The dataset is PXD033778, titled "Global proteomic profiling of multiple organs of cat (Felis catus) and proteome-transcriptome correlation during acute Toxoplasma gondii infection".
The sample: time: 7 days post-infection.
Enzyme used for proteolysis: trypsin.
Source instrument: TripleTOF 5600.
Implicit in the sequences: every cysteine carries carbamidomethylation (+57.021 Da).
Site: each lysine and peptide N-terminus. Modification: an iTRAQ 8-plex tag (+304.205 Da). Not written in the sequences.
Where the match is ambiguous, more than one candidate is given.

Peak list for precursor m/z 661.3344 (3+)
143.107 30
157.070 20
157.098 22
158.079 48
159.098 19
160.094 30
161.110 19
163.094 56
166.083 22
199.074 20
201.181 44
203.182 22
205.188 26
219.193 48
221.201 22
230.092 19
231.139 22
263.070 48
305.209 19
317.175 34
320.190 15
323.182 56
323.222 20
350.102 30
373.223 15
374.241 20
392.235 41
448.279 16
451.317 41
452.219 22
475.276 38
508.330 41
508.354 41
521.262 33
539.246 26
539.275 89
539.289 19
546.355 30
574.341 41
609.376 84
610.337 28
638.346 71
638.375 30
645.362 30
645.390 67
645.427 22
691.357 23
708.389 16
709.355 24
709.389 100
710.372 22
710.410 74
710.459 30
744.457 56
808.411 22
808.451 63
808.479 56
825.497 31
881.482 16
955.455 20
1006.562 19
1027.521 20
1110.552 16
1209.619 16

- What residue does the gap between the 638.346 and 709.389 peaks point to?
  Measured gap 71.043 versus residue mass 71.037: a match to alanine (A).

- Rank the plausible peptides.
  SM[+15.9949]VAVM[+15.9949]DSDTTGK [99%]

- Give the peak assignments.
  305.209 cleaved tag
350.102 internal M[+15.9949]DS
451.317 y1+
508.330 y2+
521.262 b2-H2O+
539.275 b2+
609.376 y3+
638.346 b3+
645.390 b4-CH4SO+
709.389 b4+
744.457 b5-CH4SO+
808.451 b5+
1027.521 y7+
1110.552 y8-CH4SO+
1209.619 y9-CH4SO+

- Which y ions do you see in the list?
  y1, y2, y3 and y7.

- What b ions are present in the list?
  b2, b3, b4 and b5.

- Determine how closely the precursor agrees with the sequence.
  We calculate m/z 661.3392, so the error is -7.2 ppm.

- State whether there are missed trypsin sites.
  The peptide contains none.